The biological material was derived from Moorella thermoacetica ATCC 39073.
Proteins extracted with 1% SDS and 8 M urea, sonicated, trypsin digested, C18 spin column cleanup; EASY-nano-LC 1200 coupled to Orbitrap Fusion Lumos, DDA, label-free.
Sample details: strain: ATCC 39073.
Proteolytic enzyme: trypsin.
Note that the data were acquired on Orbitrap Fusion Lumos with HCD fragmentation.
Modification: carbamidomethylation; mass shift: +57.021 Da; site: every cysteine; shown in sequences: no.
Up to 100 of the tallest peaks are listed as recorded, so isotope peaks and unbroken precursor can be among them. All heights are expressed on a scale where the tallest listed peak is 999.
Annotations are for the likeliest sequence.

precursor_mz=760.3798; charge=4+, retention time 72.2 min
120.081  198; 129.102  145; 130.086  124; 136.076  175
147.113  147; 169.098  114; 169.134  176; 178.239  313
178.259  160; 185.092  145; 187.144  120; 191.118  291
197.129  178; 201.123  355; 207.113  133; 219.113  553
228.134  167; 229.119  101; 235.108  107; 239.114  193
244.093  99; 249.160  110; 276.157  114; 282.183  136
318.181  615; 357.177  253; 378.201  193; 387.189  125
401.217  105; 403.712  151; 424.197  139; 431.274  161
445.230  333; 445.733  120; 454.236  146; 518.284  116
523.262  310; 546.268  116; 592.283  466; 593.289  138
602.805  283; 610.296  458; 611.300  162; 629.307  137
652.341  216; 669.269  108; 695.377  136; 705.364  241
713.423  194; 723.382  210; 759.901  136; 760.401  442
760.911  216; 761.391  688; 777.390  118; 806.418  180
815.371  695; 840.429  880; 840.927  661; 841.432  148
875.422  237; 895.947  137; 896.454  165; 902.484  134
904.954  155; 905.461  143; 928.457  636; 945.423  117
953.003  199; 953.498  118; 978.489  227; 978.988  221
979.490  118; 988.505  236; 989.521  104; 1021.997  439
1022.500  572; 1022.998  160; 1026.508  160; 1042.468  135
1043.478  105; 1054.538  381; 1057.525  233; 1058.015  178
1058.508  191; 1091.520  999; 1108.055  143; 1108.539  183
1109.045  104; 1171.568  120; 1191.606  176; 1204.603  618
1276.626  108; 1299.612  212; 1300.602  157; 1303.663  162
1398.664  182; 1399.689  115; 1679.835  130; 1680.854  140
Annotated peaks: y14 2+ 840.43, y14 2+ isotope 840.93, y17 2+ isotope 1022.50, b7-H2O 592.28, b7 610.30, y17 2+ 1022.00, b21-H2O 2+ 1054.54, b6 523.26, b8-H2O 705.36, y18 2+ 1057.53, y16 2+ 978.49, y16 2+ isotope 978.99, y10 1299.61, b8 723.38, Imm-F 120.08, b2 239.11, y11 1398.66, b9-H2O 806.42, int(GAV) 228.13, y15-NH3 2+ 896.45, b7 isotope 611.30, y17 2+ 2nd isotope 1023.00, y15 2+ 904.95, b9-H2O 2+ 403.71, y14 2+ 2nd isotope 841.43, y1 147.11, b10-H2O 2+ 454.24, y1-H2O 129.10, y15 2+ isotope 905.46, y19 2+ 1108.06, b5 424.20, b7-H2O isotope 593.29, y15-H2O 2+ 895.95, int(PAL) 282.18, y8 1042.47, y14 1679.84, y3-H2O 387.19, y1-NH3 130.09, y16 2+ 2nd isotope 979.49, y4 518.28, y2 276.16, y8 isotope 1043.48
Interpretation: THGGAVSITTASFEPALVEKEEEHLEEK
Conf.: 0.99
Modifications: none
Elemental formula: C132H208N34O48
Theoretical neutral mass: 3037.4880 Da
Residues whose order the peaks leave open: T1-H2, G3-A5, P15-L17, E19-K20, E21-H24, L25-E26